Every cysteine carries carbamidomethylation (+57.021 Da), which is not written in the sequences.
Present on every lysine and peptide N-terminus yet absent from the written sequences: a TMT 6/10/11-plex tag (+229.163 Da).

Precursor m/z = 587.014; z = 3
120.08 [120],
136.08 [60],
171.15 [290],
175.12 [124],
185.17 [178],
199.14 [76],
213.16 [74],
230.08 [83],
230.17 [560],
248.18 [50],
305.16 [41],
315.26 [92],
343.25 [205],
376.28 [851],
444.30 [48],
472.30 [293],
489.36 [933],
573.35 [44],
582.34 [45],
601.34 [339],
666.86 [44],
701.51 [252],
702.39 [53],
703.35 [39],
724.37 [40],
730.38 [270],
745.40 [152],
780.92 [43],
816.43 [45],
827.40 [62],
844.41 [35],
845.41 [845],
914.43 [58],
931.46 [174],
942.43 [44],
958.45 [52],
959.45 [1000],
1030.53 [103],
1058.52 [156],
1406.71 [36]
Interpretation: LEEEDNVLVLK
Probability: 99%
Modified residues: only the fixed ones | Cleavages seen: 9 of 10 | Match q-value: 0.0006 | Species: Mus musculus | Precursor neutral mass: 1758.020 Da | Cleavage: one end was not made by the enzyme | Residues whose order the peaks leave open: L8-V9
Assigned peaks:
376.28: y1
489.36: y2
701.51: y4
343.25: b1
472.30: b2
601.34: b3
730.38: b4
845.41: b5
959.45: b6
1058.52: b7
827.40: b5-18
942.43: b6-17
315.26: a1
444.30: a2
573.35: a3
702.39: a4
931.46: a6
1030.53: a7
185.17: internal-VL-28
213.16: internal-VL
230.08: internal-DN
230.17: intact tag

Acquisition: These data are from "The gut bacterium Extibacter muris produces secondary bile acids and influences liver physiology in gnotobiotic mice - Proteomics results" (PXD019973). Species sampled: Mus musculus. Sample conditions: material: liver. The peptides result from digestion with trypsin. Acquisition was done on Q Exactive HF.